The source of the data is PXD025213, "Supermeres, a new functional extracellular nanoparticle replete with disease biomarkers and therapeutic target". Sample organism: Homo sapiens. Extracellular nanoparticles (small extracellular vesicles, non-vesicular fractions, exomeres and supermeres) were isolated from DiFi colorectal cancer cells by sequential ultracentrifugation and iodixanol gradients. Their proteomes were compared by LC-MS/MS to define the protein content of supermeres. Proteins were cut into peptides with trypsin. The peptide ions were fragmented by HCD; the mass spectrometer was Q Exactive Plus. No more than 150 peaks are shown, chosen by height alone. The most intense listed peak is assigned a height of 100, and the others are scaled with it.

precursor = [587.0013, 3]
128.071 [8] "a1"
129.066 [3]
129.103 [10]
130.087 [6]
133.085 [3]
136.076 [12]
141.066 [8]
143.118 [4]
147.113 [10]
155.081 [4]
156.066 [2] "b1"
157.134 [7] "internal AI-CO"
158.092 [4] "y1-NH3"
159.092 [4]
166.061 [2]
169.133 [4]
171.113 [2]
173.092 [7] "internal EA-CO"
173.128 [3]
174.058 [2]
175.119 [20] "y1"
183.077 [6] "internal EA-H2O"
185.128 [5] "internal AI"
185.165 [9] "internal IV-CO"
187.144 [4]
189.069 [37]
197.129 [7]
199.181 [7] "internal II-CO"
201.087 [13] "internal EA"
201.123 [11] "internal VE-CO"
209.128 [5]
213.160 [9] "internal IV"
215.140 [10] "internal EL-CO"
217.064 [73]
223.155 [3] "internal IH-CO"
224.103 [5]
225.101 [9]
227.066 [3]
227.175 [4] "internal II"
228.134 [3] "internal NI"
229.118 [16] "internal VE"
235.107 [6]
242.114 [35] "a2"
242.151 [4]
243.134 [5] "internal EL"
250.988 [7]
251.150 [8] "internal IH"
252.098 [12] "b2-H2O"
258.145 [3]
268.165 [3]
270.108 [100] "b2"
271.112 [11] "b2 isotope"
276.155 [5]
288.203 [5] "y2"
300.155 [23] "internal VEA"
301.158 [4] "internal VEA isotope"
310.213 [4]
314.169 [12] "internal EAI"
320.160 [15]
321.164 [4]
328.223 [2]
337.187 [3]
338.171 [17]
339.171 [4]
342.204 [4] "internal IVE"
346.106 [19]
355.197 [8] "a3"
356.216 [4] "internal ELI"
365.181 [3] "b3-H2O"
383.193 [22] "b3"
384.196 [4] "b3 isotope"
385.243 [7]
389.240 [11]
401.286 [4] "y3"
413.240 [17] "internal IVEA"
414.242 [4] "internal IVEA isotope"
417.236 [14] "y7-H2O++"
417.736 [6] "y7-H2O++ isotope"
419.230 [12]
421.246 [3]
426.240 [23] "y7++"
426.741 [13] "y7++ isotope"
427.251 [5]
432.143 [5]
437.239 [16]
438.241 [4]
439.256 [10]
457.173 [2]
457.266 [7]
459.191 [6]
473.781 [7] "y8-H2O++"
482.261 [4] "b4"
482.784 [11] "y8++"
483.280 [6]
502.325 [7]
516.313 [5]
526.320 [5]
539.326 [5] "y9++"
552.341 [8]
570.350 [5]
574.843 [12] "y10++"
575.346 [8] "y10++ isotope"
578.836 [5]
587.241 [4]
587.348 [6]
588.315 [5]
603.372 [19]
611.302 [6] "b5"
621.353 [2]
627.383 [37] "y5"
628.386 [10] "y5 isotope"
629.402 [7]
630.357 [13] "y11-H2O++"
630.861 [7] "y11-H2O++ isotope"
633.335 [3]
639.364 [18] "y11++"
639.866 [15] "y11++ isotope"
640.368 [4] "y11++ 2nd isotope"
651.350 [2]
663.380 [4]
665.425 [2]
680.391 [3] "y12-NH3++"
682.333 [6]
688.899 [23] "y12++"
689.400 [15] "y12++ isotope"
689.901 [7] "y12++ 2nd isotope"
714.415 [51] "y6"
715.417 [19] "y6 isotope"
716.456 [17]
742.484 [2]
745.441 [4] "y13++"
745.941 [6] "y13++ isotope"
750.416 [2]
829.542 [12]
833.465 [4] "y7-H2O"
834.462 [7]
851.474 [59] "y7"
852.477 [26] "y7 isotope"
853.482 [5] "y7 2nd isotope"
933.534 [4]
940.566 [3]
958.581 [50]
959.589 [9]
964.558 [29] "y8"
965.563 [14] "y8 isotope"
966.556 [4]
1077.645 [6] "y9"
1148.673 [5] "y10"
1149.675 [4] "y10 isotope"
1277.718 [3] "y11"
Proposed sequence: (+26)-ENIVEAIIHSPELIR
Probability correct: 0.90
Alternatives: -
Calculated monoisotopic mass: 1757.9676 Da; Share of listed intensity explained: 60%; Bond coverage: 13 of 14; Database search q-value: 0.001; Neutral mass: 1757.982 Da